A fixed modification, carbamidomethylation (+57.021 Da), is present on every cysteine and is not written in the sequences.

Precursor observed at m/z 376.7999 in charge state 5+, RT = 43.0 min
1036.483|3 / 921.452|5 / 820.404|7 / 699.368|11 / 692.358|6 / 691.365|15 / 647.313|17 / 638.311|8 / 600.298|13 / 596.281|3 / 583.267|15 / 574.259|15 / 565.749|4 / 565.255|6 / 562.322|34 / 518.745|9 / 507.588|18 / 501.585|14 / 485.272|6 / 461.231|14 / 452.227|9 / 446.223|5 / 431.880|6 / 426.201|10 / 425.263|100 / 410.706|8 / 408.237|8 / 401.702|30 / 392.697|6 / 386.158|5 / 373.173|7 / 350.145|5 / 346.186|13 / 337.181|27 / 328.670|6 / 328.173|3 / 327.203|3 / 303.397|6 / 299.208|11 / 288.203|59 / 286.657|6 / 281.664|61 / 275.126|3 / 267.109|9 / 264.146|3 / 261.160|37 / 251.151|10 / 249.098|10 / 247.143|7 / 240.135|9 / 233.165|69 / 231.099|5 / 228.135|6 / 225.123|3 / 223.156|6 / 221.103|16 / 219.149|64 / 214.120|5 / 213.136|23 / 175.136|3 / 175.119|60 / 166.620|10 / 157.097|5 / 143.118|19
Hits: {"IFVGGIKEDTEEHHLR": "70%", "LFVGGIKEDTEEHHLR": "30%"}
Identified fragments (top candidate):
157.097 internal VG
175.119 y1
213.136 y3^2
214.120 internal VGG
219.149 internal FV-CO
223.156 internal HL-CO
228.135 internal GGI
231.099 internal TE
233.165 a2
247.143 internal FV
249.098 internal EH-H2O
251.151 internal HL
261.160 b2
267.109 internal EH
275.126 internal HH
281.664 y4^2
288.203 y2
299.208 internal GIK
327.203 internal VGGI
337.181 y5-H2O^2
346.186 y5^2
373.173 internal KED
401.702 y6-H2O^2
408.237 y3-NH3
410.706 y6^2
425.263 y3
431.880 y10^3
452.227 y7-H2O^2
461.231 y7^2
507.588 y13^3
518.745 y8^2
562.322 y4
574.259 y9-H2O^2
583.267 y9^2
638.311 y10-H2O^2
647.313 y10^2
691.365 y5
820.404 y6
921.452 y7
1036.483 y8

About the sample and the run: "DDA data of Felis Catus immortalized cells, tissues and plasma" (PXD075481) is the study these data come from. This one is from Felis catus. Sample conditions: material: brain tissue; health: healthy. The digestion used trypsin. The peptide ions were fragmented by HCD; the mass spectrometer was Q Exactive HF.